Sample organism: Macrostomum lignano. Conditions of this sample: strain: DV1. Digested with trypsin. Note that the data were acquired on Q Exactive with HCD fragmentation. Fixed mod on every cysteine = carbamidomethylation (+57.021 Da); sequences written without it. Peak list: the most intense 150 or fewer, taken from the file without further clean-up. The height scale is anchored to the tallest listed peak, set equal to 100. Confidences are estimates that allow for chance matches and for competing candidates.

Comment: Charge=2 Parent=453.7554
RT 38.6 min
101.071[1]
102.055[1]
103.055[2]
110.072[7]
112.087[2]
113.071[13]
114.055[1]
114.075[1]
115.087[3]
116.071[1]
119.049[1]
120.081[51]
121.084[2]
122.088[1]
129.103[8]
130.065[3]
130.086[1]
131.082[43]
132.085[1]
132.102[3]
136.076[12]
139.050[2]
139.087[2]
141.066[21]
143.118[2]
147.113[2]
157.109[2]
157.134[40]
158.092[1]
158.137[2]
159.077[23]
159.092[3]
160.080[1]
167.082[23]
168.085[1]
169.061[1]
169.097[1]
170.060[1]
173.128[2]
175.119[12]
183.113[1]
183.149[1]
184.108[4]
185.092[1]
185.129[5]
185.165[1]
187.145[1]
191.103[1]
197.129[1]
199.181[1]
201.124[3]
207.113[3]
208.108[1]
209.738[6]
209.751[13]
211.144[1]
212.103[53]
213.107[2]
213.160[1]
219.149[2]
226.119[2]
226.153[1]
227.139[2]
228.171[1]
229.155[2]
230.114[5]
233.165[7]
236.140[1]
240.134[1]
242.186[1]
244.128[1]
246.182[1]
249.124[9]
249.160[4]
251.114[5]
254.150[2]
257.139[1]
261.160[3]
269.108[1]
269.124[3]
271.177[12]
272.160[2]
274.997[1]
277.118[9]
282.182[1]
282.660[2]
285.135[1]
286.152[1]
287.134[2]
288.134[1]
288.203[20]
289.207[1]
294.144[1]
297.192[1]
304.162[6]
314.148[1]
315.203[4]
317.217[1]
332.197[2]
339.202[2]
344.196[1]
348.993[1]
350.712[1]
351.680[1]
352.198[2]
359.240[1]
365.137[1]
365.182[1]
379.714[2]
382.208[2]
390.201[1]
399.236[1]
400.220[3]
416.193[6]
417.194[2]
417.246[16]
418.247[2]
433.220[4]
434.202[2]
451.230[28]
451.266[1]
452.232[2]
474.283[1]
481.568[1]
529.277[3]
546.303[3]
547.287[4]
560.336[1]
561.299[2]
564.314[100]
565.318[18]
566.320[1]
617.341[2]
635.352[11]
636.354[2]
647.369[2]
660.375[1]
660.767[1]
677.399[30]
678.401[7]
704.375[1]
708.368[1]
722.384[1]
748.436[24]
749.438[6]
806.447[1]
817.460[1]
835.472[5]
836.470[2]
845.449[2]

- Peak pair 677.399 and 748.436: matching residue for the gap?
  The peaks are 71.037 apart, matching alanine (A) with residue mass 71.037.

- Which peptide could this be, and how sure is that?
  ASAIFERL (99%)

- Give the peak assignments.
  132.102 → y1+
288.203 → y2+
417.246 → y3+
564.314 → y4+
282.660 → y4++
677.399 → y5+
339.202 → y5++
748.436 → y6+
835.472 → y7+
159.077 → b2+
230.114 → b3+
271.177 → y2-NH3+
399.236 → y3-H2O+
400.220 → y3-NH3+
546.303 → y4-H2O+
547.287 → y4-NH3+
660.375 → y5-NH3+
817.460 → y7-H2O+
141.066 → b2-H2O+
212.103 → b3-H2O+
131.082 → a2+
157.134 → int(AI-CO)
185.129 → int(AI)
233.165 → int(IF-CO)
249.124 → int(FE-CO)
254.150 → int(SAI-H2O)
261.160 → int(IF)
272.160 → int(SAI)
277.118 → int(FE)
286.152 → int(ER)
332.197 → int(AIF)
390.201 → int(IFE)
433.220 → int(FER)
102.055 → E immonium
112.087 → R-NH3 immonium
120.081 → F immonium
121.084 → F immonium isotope
132.085 → a2+ isotope
158.137 → int(AI-CO) isotope
160.080 → b2+ isotope
213.107 → b3-H2O+ isotope
289.207 → y2+ isotope
418.247 → y3+ isotope
565.318 → y4+ isotope
566.320 → y4+ 2nd isotope
678.401 → y5+ isotope
749.438 → y6+ isotope
836.470 → y7+ isotope

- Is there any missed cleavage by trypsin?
  1 in total, after R7.